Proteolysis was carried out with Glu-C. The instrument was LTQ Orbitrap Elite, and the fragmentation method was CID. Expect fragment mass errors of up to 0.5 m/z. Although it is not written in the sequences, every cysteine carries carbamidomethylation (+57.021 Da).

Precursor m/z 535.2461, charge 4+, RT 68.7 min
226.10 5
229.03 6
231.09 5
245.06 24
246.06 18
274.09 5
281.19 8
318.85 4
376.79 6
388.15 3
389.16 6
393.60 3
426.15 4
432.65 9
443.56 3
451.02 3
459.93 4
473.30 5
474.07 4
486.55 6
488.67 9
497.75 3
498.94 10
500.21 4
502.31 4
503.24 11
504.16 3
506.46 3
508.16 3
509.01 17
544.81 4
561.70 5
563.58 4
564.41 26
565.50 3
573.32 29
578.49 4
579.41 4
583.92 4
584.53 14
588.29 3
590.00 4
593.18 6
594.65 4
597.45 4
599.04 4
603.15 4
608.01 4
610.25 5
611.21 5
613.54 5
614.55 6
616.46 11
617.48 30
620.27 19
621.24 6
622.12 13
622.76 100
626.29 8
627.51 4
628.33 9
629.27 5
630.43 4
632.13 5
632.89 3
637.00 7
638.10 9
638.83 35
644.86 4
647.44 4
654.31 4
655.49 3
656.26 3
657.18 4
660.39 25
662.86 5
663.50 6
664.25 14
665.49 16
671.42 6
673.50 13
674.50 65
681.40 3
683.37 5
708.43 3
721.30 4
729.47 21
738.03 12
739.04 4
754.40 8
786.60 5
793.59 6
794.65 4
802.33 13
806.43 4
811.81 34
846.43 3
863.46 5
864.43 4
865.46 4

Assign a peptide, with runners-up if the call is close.
CLDKFQAMQACFQKHPE
ID confidence: 0.99

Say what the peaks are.
245.06: y2, 274.09: b2, 389.16: b3, 488.67: b8-H2O^2, 509.01: y8^2, 620.27: y5-H2O, 622.76: y15^3, 638.10: y5 or y10^2, 664.25: b5, 738.03: y12^2, 802.33: y13-H2O^2, 811.81: y13^2, 863.46: b7

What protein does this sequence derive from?
Mitochondrial intermembrane space import and assembly protein 40 (mia40, P87059), residues 233 to 249.